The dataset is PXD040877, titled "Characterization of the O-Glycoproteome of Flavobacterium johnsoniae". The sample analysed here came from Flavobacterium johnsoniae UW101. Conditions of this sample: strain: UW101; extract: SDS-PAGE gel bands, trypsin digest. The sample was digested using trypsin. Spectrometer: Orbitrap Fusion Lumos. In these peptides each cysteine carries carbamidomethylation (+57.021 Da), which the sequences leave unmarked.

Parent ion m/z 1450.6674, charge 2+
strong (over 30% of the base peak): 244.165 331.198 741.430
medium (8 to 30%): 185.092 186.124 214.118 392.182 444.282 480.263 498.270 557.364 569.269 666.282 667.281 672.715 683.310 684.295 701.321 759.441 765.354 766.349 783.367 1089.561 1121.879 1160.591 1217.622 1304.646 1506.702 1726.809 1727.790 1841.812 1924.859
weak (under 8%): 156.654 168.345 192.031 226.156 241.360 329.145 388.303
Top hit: NVNSGTGAVLM(+15.99)NGYSDSGASQDW(+15.99)LISPK, 40%
Measured neutral mass: 2899.320 Da
Peak assignments: 185.092 internal SP; 186.124 a2+; 214.118 b2+; 226.156 y2-H2O+; 244.165 y2+; 331.198 y3+; 444.282 y4+; 557.364 y5+; 683.310 b8-H2O+; 684.295 b8-NH3+; 701.321 b8+; 741.430 y6-H2O+; 759.441 y6+; 783.367 b9-NH3+; 1089.561 y9+; 1160.591 y10+; 1217.622 y11+; 1304.646 y12+; 1506.702 y14+; 1726.809 y16+